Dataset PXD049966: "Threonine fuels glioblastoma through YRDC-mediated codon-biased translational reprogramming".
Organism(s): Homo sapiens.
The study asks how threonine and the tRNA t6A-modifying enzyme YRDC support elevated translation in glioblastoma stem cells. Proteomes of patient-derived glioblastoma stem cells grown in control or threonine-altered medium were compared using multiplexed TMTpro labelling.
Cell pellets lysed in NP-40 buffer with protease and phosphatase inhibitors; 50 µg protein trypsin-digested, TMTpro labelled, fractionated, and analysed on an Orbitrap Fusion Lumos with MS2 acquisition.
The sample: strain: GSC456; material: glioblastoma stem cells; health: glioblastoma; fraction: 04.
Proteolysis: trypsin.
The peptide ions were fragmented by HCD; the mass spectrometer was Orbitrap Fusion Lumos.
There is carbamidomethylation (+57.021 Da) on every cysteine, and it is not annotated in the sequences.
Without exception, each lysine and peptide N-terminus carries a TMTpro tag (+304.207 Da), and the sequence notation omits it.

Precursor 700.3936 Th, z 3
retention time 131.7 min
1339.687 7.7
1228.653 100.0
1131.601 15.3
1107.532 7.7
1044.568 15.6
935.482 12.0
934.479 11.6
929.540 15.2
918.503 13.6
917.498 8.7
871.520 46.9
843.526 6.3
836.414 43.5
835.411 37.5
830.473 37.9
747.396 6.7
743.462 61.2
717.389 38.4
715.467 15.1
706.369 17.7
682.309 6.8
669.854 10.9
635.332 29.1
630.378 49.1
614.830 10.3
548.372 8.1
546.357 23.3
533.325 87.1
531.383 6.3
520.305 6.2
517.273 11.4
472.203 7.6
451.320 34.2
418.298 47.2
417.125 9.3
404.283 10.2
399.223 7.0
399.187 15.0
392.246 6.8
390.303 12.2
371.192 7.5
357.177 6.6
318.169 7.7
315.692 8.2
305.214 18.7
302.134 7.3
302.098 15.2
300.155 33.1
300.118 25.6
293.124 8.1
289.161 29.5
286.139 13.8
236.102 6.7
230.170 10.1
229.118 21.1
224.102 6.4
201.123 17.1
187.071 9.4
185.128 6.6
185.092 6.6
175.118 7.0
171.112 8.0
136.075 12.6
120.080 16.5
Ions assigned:
  175.12 y(1)+ +R
  289.16 y(2)+ +N
  517.27 y(4)+ +LD
  717.39 y(6)+ +SL
  830.47 y(7)+ +L
  929.54 y(8)+ +V
  1044.57 y(9)+ +D
  1131.60 y(10)+ +S
  1228.65 y(11)+ +P
  614.83 y(11)++
  418.30 b(1)+ +L
  533.33 b(2)+ +D
  630.38 b(3)+ +P
  743.46 b(4)+ +I
  871.52 b(5)+ +Q
  1339.69 y(12)-NH3+
  669.85 y(12)-H2O++
  390.30 a(1)+
  715.47 a(4)+
  843.53 a(5)+
  185.09 int(PS)
  201.12 int(LS)
  229.12 int(LD)
  300.12 int(PSD)
  302.13 int(SDV)
  399.19 int(PSDV)
  305.21 whole tag
Proposed peptide: LDPIQPSDVLSLLDNR
Estimated confidence: very high, 99%
Mods: only the fixed ones | Calculated monoisotopic mass: 2098.1595 Da | Precursor error: -0.2 ppm | Bond coverage: 13 of 15 | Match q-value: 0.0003 | Protein: Sulfhydryl oxidase 2 (QSOX2, Q6ZRP7) | Precursor neutral mass: 2098.159 Da